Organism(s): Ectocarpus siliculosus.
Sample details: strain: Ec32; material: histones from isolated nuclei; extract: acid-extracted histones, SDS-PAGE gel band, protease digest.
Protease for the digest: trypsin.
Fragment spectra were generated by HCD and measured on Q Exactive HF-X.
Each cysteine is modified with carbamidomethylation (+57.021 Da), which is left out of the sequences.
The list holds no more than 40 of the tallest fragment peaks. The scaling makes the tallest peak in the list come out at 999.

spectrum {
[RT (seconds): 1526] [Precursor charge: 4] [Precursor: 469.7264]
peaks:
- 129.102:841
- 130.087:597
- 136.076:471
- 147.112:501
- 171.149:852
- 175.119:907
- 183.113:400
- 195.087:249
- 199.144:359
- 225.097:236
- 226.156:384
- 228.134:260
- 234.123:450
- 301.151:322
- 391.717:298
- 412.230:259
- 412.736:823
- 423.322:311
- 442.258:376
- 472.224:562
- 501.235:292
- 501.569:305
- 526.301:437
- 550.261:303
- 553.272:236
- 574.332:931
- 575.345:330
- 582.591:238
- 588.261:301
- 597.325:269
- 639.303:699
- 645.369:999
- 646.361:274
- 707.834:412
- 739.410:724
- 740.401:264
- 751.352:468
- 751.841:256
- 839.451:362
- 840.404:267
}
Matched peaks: y1 +R 175.119; y5 574.332; y6 +A 645.369; y7(2+) +H 391.717; y8 +G 839.451; y10(2+) +HE 553.272; y12(2+) +GD 639.303; y13(2+) +H 707.834; y13(3+) 472.224; y14(2+) +S 751.352; y14(3+) 501.235; y15(3+) +F 550.261; b2 +LN 228.134; y14(3+) iso1 501.569
Rank 1: LNFSHGDHEGHAGTLQR
Reliability: secure
Precursor mass error: -0.4 ppm
Matched intensity: 39%
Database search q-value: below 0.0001
Protein match: Pyruvate kinase (Esi_0349_0012, D7FYR2)
Location: 55-71
Organism: Ectocarpus siliculosus
Observed mass: 1874.876 Da
Order not shown by the fragments: L1-N2, G6-D7, H8-E9, G13-Q16